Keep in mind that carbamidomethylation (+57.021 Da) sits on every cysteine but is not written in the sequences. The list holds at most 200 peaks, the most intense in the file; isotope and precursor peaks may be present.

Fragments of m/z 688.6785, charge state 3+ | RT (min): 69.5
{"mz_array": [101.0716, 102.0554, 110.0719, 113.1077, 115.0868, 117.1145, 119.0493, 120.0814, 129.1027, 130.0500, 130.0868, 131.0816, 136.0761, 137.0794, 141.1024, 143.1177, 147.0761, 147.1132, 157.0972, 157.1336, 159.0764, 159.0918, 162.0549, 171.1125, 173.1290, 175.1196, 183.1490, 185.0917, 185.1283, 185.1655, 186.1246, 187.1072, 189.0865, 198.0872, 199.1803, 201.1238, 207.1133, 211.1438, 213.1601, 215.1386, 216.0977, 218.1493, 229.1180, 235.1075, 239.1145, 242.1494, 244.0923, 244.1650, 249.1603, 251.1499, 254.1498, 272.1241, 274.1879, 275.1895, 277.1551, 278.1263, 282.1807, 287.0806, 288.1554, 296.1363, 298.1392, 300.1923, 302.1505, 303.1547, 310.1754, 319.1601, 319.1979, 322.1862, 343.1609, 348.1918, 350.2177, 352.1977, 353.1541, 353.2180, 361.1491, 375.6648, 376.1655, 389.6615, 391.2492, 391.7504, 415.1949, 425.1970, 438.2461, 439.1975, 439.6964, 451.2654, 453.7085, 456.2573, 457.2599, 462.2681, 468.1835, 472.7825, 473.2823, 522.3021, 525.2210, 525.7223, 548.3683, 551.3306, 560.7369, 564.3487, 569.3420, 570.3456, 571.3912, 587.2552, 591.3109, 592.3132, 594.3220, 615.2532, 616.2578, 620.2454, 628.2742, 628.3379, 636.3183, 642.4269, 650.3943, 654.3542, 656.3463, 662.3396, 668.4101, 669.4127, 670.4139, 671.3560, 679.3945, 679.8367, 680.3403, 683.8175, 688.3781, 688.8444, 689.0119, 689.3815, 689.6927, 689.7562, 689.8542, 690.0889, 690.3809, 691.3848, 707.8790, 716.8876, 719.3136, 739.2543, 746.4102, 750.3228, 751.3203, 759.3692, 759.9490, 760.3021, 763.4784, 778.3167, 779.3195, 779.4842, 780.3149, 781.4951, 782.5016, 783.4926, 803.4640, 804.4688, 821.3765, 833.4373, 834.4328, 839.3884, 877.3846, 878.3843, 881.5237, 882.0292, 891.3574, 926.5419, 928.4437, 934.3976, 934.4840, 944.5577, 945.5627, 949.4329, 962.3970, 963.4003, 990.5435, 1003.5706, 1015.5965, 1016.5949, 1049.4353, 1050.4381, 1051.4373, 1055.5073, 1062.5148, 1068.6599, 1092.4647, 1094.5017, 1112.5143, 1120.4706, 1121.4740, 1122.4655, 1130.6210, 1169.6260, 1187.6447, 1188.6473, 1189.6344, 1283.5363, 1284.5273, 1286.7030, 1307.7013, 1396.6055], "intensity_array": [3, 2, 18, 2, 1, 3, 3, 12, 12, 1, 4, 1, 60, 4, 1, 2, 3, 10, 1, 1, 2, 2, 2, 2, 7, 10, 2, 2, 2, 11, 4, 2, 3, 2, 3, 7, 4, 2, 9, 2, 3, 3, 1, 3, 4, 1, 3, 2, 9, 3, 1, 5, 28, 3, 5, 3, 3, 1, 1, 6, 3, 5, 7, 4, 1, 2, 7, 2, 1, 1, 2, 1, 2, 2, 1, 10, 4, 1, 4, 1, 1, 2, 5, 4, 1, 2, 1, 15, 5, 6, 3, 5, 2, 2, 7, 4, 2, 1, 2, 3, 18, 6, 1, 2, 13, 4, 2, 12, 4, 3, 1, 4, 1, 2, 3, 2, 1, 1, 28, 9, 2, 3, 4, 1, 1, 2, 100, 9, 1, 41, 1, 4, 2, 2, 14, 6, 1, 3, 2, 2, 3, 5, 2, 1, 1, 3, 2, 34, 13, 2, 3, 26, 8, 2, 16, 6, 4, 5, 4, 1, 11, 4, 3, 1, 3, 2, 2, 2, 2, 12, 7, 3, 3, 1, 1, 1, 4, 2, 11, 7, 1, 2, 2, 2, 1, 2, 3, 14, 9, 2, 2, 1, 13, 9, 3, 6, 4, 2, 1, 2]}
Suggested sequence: SAHGDFYVGDAYLVLHTAK, probability 0.99
Mods: none
Formula: C95H138N24O28
Calculated mass: 2063.0112 Da
Error: +1.2 ppm
Protein's organism: Homo sapiens
Neutral mass: 2063.014 Da
Stretches of unproven order: S1-A2
Fragment matches: {"110.0719": "imm. H", "120.0814": "imm. F", "129.1027": "y1-H2O", "130.0868": "y1-NH3", "131.0816": "a2", "136.0761": "imm. Y", "137.0794": "imm. Y M+1", "147.1132": "y1", "157.0972": "internal-VG", "159.0764": "b2", "185.1655": "internal-LV-CO", "201.1238": "y2-NH3", "207.1133": "internal-AY-CO", "213.1601": "internal-LV", "218.1493": "y2", "235.1075": "internal-AY", "239.1145": "internal-HT", "244.0923": "internal-GDA", "249.1603": "internal-YL-CO", "251.1499": "internal-LH", "272.1241": "internal-VGD", "277.1551": "internal-YL", "278.1263": "b3-H2O", "296.1363": "b3", "319.1979": "y3", "343.1609": "internal-VGDA", "348.1918": "internal-AYL", "350.2177": "internal-VLH", "352.1977": "internal-LHT", "353.1541": "b4", "389.6615": "b7++", "391.2492": "y7++", "391.7504": "y7++ M+1", "438.2461": "y4-H2O", "439.1975": "b8++", "439.6964": "b8++ M+1", "451.2654": "internal-VLHT", "456.2573": "y4", "457.2599": "y4 M+1", "468.1835": "b5", "472.7825": "y8++", "473.2823": "y8++ M+1", "525.2210": "b10++", "525.7223": "b10++ M+1", "551.3306": "y5-H2O", "560.7369": "b11++", "569.3420": "y5", "570.3456": "y5 M+1", "587.2552": "a6", "594.3220": "y11++", "615.2532": "b6", "616.2578": "b6 M+1", "650.3943": "y6-H2O", "668.4101": "y6", "669.4127": "y6 M+1", "670.4139": "y6 M+2", "750.3228": "a7", "751.3203": "a7 M+1", "760.3021": "b7-H2O", "763.4784": "y7-H2O", "778.3167": "b7", "779.3195": "b7 M+1", "781.4951": "y7", "782.5016": "y7 M+1", "877.3846": "b8", "878.3843": "b8 M+1", "926.5419": "y8-H2O", "944.5577": "y8", "945.5627": "y8 M+1", "1015.5965": "y9", "1016.5949": "y9 M+1", "1049.4353": "b10", "1050.4381": "b10 M+1", "1051.4373": "b10 M+2", "1120.4706": "b11", "1121.4740": "b11 M+1", "1130.6210": "y10", "1169.6260": "y11-H2O", "1187.6447": "y11", "1188.6473": "y11 M+1", "1283.5363": "b12", "1286.7030": "y12"}
Further peaks fit a co-eluting peptide: LSVLAVDPSSCTSGGSLLGDK [z=3] - b3 300.1923, y3 319.1601, y7 689.3815, y8 746.4102, y9 833.4373, y10 934.4840

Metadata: This sample is of Homo sapiens origin. Conditions of this sample: material: kidney tissue; method: LC-MS/MS, Q Exactive HF. Fragmentation used: HCD.